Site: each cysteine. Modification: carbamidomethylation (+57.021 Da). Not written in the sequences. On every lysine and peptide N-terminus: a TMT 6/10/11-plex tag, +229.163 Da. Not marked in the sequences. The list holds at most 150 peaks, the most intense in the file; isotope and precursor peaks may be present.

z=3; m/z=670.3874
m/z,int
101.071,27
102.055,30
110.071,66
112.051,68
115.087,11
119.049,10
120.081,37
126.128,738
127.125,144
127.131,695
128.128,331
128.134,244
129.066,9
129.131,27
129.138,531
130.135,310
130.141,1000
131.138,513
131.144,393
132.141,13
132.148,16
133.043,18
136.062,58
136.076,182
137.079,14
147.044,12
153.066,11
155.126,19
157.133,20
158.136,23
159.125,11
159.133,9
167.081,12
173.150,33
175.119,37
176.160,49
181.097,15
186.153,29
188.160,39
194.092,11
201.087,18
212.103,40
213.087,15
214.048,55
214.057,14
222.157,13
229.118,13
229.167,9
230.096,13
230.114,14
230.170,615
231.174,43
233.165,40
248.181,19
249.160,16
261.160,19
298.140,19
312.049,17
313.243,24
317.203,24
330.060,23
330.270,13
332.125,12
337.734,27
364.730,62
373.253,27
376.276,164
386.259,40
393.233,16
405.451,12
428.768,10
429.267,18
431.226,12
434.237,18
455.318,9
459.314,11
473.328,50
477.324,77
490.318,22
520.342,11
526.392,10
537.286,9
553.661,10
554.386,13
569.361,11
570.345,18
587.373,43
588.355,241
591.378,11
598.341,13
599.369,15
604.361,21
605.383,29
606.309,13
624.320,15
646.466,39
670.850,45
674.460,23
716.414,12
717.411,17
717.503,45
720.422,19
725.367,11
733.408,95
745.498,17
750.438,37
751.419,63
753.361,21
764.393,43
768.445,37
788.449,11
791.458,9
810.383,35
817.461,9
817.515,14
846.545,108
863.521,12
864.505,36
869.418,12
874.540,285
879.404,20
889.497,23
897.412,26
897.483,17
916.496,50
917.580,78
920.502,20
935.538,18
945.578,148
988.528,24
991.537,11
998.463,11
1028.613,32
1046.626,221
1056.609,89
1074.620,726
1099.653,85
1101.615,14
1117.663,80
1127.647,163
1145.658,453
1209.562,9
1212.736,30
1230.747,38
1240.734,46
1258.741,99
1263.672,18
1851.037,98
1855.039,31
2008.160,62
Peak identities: 130.141 -> tag reporter, 126.128 -> tag reporter, 1074.620 -> b6, 127.131 -> tag reporter, 230.170 -> intact tag, 129.138 -> tag reporter, 131.138 -> tag reporter, 1145.658 -> b7, 131.144 -> tag reporter, 128.128 -> tag reporter, 130.135 -> tag reporter, 874.540 -> b4, 128.134 -> tag reporter, 588.355 -> y3, 1046.626 -> a6, 136.076 -> Imm-Y, 376.276 -> y1, 1127.647 -> b7-H2O, 945.578 -> b5, 127.125 -> tag reporter, 846.545 -> a4, 1258.741 -> b8, 733.408 -> y4-H2O, 1056.609 -> b6-H2O, 1117.663 -> a7, 917.580 -> a5, 477.324 -> y2, 751.419 -> y4, 1240.734 -> b8-H2O, 717.503 -> a3, 231.174 -> intact tag 13C, 646.466 -> a2, 1230.747 -> a8, 864.505 -> y5, 102.055 -> Imm-E, 129.131 -> tag reporter, 337.734 -> b2^2, 373.253 -> b3^2, 317.203 -> b1, 674.460 -> b2, 935.538 -> y6, 570.345 -> y3-H2O, 201.087 -> internal AE, 745.498 -> b3, 132.148 -> tag reporter 13C, 624.320 -> y9-NH3^2, 213.087 -> internal Q(-17.03)T, 137.079 -> Imm-Y 13C, 132.141 -> tag reporter 13C, 459.314 -> y2-H2O, 428.768 -> b4-H2O^2
Putative IDs:
1. SKAEAEALYQ(-17.03)TK, 40%
2. none of these, 60%
Neutral mass: 2008.140 Da

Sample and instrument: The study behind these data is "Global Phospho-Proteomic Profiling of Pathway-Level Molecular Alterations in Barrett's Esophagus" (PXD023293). Sample source (organism): Homo sapiens. Biopsies lysed in 8 M urea, homogenized, reduced/alkylated, trypsin digested, TMT-11plex labelled and pooled; offline reverse-phase fractionation (discovery cohort); TiO2 phosphopeptide enrichment; Easy nLC 1200 nanoflow LC on Q Exactive HF-X, HCD; MaxQuant search. Recorded for this sample: material: esophageal biopsy; multiplexed: Barrett's esophagus, paired adjacent normal and non-Barrett's control biopsies. The peptides result from digestion with trypsin. Source instrument: Q Exactive HF-X. Fragments with a clear isotope pattern were recalculated as singly charged ions.